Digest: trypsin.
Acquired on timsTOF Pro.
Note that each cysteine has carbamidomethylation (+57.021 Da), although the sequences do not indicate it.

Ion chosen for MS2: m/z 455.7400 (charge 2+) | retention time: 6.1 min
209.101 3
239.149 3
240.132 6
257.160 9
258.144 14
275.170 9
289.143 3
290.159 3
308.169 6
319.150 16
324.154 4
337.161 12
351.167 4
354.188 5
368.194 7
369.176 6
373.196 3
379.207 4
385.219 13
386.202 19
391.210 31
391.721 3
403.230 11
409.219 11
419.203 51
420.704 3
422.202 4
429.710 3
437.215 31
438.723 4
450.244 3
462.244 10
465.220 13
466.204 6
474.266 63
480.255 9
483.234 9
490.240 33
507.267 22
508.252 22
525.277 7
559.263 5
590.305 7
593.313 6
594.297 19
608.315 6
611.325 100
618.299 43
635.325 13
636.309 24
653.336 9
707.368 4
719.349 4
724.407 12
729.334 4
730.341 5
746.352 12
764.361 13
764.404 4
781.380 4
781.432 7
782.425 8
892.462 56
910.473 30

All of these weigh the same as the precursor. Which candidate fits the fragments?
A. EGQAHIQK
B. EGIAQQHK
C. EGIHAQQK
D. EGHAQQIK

Candidate C: EGIHAQQK. A count of matched b and y ions gives 5 for A, 4 for B, 10 for C and 3 for D.

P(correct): 0.99
Fragment assignments:
ion	m/z
internal-HA	209.101
y2-H2O	257.160
y2-NH3	258.144
y2	275.170
internal-GIH	308.169
internal-HAQ	337.161
internal-GIHA	379.207
y3-H2O	385.219
y3-NH3	386.202
y3	403.230
a4	409.219
b4-H2O	419.203
b4	437.215
internal-IHAQ	450.244
internal-HAQQ	465.220
y4	474.266
a5	480.255
b5-H2O	490.240
b5	508.252
y5-NH3	594.297
a6	608.315
y5	611.325
b6-H2O	618.299
b6	636.309
y6	724.407
b7-H2O	746.352
b7	764.361
y7-NH3	764.404
y7	781.432
precursor	910.473